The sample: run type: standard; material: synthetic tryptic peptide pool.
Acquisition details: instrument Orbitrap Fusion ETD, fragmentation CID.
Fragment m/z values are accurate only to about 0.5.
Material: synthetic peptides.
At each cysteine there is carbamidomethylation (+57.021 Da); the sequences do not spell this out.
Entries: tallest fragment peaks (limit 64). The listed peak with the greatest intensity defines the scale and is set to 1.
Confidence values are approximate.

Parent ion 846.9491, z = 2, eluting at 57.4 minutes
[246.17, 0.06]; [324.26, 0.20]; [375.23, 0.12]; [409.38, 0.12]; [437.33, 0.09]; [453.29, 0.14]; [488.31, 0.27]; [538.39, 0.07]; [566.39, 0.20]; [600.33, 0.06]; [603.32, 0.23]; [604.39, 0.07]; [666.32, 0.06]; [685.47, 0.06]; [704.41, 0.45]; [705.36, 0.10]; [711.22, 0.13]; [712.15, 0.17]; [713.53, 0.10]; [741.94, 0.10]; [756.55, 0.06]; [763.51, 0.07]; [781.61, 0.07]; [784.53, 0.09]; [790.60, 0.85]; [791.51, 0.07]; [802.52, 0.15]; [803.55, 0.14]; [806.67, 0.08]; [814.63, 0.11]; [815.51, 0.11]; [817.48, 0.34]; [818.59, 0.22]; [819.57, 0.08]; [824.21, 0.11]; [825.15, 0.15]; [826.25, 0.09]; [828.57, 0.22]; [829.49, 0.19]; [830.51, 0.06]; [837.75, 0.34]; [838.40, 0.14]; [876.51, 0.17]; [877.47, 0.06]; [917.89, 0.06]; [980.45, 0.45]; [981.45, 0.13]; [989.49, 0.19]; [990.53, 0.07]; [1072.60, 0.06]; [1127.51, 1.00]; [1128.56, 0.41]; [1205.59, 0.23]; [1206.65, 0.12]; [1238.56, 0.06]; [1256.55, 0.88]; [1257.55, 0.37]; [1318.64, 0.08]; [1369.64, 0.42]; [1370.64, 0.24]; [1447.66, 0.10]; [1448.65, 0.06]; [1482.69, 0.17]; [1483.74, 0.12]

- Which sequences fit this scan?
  {"LPLLEFM(diox)ITDLEAR": "strong"}

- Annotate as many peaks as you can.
  246.17 y2, 375.23 y3, 488.31 y4, 603.32 y5, 704.41 y6, 817.48 y7, 980.45 y8, 1127.51 y9, 1256.55 y10, 1369.64 y11, 1482.69 y12, 741.94 y12^2+, 790.60 y13^2+, 324.26 b3, 437.33 b4, 566.39 b5, 713.53 b6, 876.51 b7, 989.49 b8, 1205.59 b10, 1318.64 b11, 1447.66 b12, 1238.56 y10-18, 781.61 y13-18^2+, 1072.60 b9-18, 538.39 a5, 409.38 y7^2+ or a4, 837.75 precursor-18^2+, 604.39 y5 isotope, 705.36 y6 isotope, 818.59 y7 isotope, 877.47 b7 isotope, 981.45 y8 isotope, 990.53 b8 isotope, 1128.56 y9 isotope, 1206.65 b10 isotope, 1257.55 y10 isotope, 1370.64 y11 isotope, 1448.65 b12 isotope, 1483.74 y12 isotope

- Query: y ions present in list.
  y2, y3, y4, y5, y6, y7, y8, y9, y10, y11, y12 and y13.

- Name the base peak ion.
  m/z 1127.51 is labelled y9, which refers to the last 9 residues (FMITDLEAR), charge 1+.

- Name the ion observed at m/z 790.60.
  For m/z 790.60, the assignment is y13^2+: the last 13 residues (PLLEFMITDLEAR), charge 2+.